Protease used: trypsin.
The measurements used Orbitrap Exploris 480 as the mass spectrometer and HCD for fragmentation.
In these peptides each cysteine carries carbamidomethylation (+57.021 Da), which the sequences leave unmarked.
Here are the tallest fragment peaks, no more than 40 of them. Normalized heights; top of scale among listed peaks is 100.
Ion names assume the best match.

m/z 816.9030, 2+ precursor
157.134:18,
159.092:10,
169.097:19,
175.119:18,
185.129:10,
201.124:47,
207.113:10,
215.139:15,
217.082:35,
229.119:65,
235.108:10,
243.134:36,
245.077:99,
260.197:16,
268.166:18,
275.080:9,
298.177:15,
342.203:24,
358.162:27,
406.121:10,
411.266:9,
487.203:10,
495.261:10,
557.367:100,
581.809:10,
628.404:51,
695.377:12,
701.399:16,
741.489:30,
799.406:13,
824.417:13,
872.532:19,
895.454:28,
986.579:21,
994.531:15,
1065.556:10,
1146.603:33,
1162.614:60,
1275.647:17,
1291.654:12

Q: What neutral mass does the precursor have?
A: The neutral mass is 1631.791 Da, from (m/z − 1.00728) × 2.

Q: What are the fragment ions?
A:
y2 260.20
y5 557.37
y6 628.40
y7 741.49
y8 872.53
y9 986.58
y10 1146.60
y11 1275.65
b2 245.08
b3 358.16
b4 487.20
a2 217.08
internal LA-28 157.13
internal AP 169.10
internal LA 185.13
internal SL 201.12
internal EL-28 215.14
internal EL 243.13
internal CN 275.08
internal PSL 298.18
internal CNM 406.12

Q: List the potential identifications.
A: DELECNMLAPSLLK [confident]
Another precursor seems to contribute: DLIEPAVAESLANYK (2+, m/z 816.93): b2 229.12, b3 342.20, y4 495.26, y6 695.38, y7 824.42, y8 895.45, y10 1065.56, y11 1162.61, y12 1291.65